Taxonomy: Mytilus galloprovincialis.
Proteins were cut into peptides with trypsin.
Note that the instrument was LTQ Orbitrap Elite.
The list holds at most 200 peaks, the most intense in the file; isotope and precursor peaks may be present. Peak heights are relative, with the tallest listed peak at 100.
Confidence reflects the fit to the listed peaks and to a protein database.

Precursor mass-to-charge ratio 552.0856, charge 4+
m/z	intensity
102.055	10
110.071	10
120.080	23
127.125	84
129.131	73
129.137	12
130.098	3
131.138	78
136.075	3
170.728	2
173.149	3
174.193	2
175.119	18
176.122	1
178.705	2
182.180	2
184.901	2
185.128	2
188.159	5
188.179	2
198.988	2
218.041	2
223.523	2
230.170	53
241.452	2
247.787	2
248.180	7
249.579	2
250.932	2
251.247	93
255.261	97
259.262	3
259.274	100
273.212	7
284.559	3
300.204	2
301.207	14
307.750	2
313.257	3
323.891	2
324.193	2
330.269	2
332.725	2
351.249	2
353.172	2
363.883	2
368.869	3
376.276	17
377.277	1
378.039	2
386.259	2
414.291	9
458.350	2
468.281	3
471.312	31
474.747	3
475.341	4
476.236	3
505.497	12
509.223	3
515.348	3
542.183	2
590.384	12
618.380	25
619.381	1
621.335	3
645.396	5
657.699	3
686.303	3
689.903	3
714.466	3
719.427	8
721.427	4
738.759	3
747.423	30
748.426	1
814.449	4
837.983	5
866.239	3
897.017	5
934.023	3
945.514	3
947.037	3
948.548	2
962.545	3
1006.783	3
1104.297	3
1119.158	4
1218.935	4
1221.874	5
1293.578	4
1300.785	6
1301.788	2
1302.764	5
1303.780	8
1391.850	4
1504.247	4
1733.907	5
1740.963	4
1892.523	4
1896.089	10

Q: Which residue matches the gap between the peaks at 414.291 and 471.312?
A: The match is glycine (G): gap 57.021, residue mass 57.021.

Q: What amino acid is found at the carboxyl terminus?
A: That is arginine (R).

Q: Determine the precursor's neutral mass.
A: 2204.313 Da = 4 × (m/z − 1.00728).

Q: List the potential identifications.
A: [TMT6plex]-ALGFEPTK[TMT6plex]EELK[TMT6plex]R
How sure: 99%

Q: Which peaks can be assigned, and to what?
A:
* 102.055 = imm(E)
* 120.080 = imm(F)
* 127.125 = tag reporter
* 129.131 = tag reporter
* 129.137 = tag reporter
* 131.138 = tag reporter
* 175.119 = y1
* 176.122 = y1+i
* 230.170 = whole tag
* 273.212 = a1
* 301.207 = b1
* 414.291 = b2
* 471.312 = b3
* 515.348 = y2-17
* 590.384 = a4
* 618.380 = b4
* 619.381 = b4+i
* 719.427 = a5
* 747.423 = b5
* 748.426 = b5+i
* 814.449 = int. PTK[TMT6plex]EE
* 945.514 = b7

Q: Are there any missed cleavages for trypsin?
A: 2 missed: after K8 and K12.

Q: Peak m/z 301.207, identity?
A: The ion b1 accounts for m/z 301.207: the first residue (A), charge 1+.

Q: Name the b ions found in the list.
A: b1, b2, b3, b4, b5 and b7.

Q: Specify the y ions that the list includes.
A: y1.